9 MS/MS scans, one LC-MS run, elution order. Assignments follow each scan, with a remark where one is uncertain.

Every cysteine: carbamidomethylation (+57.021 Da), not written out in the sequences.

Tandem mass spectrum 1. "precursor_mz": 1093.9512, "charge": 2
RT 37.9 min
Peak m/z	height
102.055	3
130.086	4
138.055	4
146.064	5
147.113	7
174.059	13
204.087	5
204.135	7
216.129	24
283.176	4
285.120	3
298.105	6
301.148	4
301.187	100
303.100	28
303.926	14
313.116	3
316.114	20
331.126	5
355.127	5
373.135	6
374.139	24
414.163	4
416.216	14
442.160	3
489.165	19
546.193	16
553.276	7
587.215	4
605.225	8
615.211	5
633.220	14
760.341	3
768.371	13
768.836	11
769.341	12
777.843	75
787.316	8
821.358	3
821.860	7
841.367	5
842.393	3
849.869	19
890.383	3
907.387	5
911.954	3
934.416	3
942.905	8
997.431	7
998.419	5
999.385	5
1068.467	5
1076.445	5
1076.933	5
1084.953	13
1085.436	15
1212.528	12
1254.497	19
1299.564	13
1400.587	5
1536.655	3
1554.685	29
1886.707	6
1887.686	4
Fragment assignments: {"147.113": "y1", "204.135": "y2", "301.187": "y3", "416.216": "y4", "553.276": "y5", "768.371": "y7", "997.431": "y9", "1068.467": "y10", "1212.528": "y12", "1299.564": "y13", "1400.587": "y14", "1554.685": "y16", "777.843": "y16^2", "821.358": "y17^2", "849.869": "y18^2", "546.193": "b5", "633.220": "b6", "787.316": "b8", "1886.707": "b19", "130.086": "y1-17", "283.176": "y3-18", "1536.655": "y16-18", "768.836": "y16-18^2", "769.341": "y16-17^2", "841.367": "y18-17^2", "998.419": "y21-17^2", "615.211": "b6-18", "1084.953": "parent-18^2", "1085.436": "parent-17^2", "313.116": "internal DSQ-18", "331.126": "internal DSQ", "102.055": "imm(E)"}
Suggested sequence: [Carbamyl]-MEANGSPGTSGSANDSQHDPGK (fairly high, 85%); other (very low, 15%)

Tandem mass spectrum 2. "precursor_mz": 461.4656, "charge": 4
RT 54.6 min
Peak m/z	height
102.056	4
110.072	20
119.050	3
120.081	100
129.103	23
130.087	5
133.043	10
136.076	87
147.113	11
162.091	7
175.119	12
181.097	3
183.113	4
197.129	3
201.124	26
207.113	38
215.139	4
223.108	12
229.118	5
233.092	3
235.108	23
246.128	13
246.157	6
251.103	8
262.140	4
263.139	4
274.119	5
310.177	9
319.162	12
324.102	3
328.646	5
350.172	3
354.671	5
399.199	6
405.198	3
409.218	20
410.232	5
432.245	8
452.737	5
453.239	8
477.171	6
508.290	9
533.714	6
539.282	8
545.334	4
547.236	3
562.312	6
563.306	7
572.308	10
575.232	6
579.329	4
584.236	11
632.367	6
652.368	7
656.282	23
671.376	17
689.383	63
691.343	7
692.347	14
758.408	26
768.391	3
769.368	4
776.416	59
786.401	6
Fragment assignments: {"175.119": "y1", "246.157": "y2", "409.218": "y3", "508.290": "y4", "579.329": "y5", "477.171": "b8^2", "533.714": "b9^2", "584.236": "b10^2", "575.232": "b10-18^2", "110.072": "imm(H)", "133.043": "imm(C(cam))", "136.076": "imm(Y)"}
Suggested sequence: HN[Deamidated]NCMASHLTPAVYAR (low, 50%); HNN[Deamidated]CMASHLTPAVYAR (very low, 25%); other (very low, 25%)

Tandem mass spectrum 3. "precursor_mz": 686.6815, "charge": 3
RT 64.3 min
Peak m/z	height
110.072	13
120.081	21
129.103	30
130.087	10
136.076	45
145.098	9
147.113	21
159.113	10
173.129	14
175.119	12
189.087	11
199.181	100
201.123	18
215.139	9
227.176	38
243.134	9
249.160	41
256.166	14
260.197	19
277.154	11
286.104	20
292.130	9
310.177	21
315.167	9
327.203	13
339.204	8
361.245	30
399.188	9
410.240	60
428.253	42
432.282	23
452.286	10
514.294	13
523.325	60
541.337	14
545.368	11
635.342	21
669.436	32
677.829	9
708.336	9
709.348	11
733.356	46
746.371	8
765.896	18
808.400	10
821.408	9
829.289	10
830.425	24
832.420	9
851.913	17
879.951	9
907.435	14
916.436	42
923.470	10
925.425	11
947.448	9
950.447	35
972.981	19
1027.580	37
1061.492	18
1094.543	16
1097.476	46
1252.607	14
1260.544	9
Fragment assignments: no ion series assigned
Suggested sequence: no peptide assigned

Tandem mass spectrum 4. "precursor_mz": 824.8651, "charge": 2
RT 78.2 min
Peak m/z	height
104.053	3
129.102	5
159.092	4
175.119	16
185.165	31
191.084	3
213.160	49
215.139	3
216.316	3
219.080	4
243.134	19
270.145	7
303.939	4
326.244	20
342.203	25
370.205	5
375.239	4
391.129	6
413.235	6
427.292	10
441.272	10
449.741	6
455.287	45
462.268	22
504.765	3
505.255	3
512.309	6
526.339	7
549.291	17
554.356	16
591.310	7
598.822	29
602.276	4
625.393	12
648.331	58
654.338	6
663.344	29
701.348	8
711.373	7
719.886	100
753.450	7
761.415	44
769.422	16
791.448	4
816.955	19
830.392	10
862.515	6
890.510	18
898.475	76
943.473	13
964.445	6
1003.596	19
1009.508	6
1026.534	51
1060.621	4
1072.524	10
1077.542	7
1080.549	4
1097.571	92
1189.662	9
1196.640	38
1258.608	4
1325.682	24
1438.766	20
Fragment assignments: {"505.255": "y5", "602.276": "y6", "701.348": "y7", "830.392": "y8", "943.473": "y9", "1072.524": "y10", "1258.608": "y11", "219.080": "b2", "391.129": "b4", "129.102": "y1-18", "191.084": "a2", "104.053": "imm(M)", "159.092": "imm(W)"}
Suggested sequence: MSGDWELEVN[Ammonia-loss]GTEAK (very low, 35%); other (medium, 65%)

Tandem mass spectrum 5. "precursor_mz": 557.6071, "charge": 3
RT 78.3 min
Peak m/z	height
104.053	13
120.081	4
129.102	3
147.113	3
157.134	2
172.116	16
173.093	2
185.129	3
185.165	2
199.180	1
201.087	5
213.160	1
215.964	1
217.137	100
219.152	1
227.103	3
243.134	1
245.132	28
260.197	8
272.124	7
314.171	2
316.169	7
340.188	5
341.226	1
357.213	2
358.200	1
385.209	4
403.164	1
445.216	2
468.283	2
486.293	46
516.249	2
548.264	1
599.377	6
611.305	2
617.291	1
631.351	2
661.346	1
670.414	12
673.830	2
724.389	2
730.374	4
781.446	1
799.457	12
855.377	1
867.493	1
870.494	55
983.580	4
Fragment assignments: {"147.113": "y1", "855.377": "y9", "245.132": "b2", "129.102": "y1-18", "217.137": "a2", "104.053": "imm(M)"}
Suggested sequence: MLELSQLGHMDGPGGK with an M+1 precursor (very low, 30%); other (medium, 70%)

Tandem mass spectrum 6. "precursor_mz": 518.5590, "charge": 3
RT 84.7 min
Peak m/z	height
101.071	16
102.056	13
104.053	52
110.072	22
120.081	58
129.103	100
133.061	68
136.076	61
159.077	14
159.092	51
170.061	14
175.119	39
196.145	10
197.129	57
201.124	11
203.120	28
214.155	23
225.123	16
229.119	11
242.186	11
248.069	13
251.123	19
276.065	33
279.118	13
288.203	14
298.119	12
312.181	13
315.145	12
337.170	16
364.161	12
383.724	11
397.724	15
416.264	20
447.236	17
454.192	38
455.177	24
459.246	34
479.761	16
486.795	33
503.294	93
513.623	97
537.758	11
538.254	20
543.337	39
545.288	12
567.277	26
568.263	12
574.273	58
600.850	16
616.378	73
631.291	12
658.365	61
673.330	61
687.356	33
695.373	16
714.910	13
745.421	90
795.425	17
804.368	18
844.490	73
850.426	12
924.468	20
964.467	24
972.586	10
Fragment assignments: {"175.119": "y1", "312.181": "y2", "459.246": "y3", "574.273": "y4", "687.356": "y5", "850.426": "y6", "964.467": "y7", "276.065": "b2", "537.758": "y8-18^2", "538.254": "y8-17^2", "631.291": "y9-17^2", "248.069": "a2", "101.071": "imm(Q)", "110.072": "imm(H)", "120.081": "imm(F)", "136.076": "imm(Y)", "159.092": "imm(W)"}
Suggested sequence: N[Deamidated]CWQNYLDFHR (high, 98%)

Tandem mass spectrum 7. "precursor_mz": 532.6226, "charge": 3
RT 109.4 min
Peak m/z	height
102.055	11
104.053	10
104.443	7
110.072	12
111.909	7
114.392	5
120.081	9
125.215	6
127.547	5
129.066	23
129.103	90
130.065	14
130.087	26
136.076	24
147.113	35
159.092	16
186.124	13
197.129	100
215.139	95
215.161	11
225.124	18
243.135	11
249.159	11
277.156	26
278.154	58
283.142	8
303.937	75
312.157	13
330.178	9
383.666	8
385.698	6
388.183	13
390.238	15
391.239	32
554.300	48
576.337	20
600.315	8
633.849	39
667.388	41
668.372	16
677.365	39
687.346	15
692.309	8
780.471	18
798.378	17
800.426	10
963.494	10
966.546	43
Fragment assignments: {"147.113": "y1", "278.154": "y2", "391.239": "y3", "554.300": "y4", "667.388": "y5", "780.471": "y6", "966.546": "y7", "576.337": "y9^2", "633.849": "y10^2", "677.365": "y11^2", "243.135": "b2", "129.103": "y1-18", "130.087": "y1-17", "668.372": "y11-18^2", "225.124": "b2-18", "312.157": "b3-18", "798.378": "b7-18", "102.055": "a1", "215.139": "a2", "186.124": "internal GK", "249.159": "internal LY-28", "277.156": "internal LY", "388.183": "internal SN[Deamidated]GK", "390.238": "internal LLY", "104.053": "imm(M)", "136.076": "imm(Y)", "159.092": "imm(W)"}
Suggested sequence: EISN[Deamidated]GKWLLYLMK (fairly high, 90%)

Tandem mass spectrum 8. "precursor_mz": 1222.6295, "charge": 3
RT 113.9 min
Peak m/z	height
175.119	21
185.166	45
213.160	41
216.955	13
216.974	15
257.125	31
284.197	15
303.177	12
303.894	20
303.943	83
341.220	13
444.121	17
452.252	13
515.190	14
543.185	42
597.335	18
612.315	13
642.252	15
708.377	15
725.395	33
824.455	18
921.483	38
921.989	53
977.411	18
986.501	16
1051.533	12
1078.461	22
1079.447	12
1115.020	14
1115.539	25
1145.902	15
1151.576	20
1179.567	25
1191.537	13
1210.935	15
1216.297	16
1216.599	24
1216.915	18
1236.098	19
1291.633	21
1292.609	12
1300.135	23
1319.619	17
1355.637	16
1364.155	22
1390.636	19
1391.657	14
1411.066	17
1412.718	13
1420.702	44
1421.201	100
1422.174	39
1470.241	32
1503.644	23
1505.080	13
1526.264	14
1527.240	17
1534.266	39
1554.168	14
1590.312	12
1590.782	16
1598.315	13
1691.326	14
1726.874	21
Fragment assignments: {"175.119": "y1", "303.177": "y2", "977.411": "y7", "1078.461": "y8", "1191.537": "y9", "1319.619": "y10", "1390.636": "y11", "921.483": "y15^2", "1179.567": "y19^2", "1236.098": "y20^2", "1300.135": "y21^2", "1364.155": "y22^2", "1420.702": "y23^2", "1470.241": "y24^2", "1534.266": "y25^2", "1598.315": "y26^2", "213.160": "b2", "284.197": "b3", "341.220": "b4", "597.335": "b6", "725.395": "b7", "824.455": "b8", "1726.874": "y14-18", "1291.633": "y21-17^2", "1355.637": "y22-17^2", "452.252": "b5-17", "708.377": "b7-17", "185.166": "a2", "1216.297": "parent-17^3", "257.125": "internal QQ", "921.989": "y15^2 iso1", "1421.201": "y23^2 iso1"}
Suggested sequence: LVAGQQQVLQQLEEEEPKLLAQLTQECQEQR with an M+2 precursor (high, 99%)

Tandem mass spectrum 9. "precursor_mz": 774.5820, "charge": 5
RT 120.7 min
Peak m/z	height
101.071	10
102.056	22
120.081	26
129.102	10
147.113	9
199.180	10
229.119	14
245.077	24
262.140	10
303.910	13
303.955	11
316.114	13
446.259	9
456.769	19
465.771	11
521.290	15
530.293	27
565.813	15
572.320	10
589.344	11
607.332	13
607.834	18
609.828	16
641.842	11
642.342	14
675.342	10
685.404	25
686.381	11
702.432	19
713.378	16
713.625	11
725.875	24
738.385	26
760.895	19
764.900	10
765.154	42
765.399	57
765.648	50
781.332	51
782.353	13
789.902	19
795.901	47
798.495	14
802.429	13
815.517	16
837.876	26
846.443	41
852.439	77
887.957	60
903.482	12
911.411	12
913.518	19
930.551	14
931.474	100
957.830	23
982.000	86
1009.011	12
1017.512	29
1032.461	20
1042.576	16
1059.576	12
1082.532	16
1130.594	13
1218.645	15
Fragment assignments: {"147.113": "y1", "1218.645": "y11", "609.828": "y11^2", "675.342": "y12^2", "725.875": "y13^2", "789.902": "y14^2", "846.443": "y15^2", "781.332": "b13^2", "837.876": "b14^2", "911.411": "b15^2", "1032.461": "b17^2", "129.102": "y1-18", "101.071": "imm(Q)", "102.056": "imm(E)", "120.081": "imm(F)"}
Suggested sequence: RKDAEQSEEETEEIFNQILQTMPDIATFSSRPK with an M+1 precursor (fairly high, 90%)

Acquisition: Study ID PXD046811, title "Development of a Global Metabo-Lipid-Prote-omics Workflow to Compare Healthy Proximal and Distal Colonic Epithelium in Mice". Species: Mus musculus. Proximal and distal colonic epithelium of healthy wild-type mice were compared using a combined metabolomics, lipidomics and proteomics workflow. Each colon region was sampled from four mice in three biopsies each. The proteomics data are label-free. MTBE/MeOH/NH4Cl extraction; protein pellet lysed in urea, reduced, alkylated, trypsin digested, C18 desalted; nanoLC Q Exactive HF-X, DDA, positive mode. Recorded for this sample: genotype: wild type; health: healthy. Protease for the digest: trypsin. For these measurements the instrument was Q Exactive HF-X and fragmentation was done by HCD.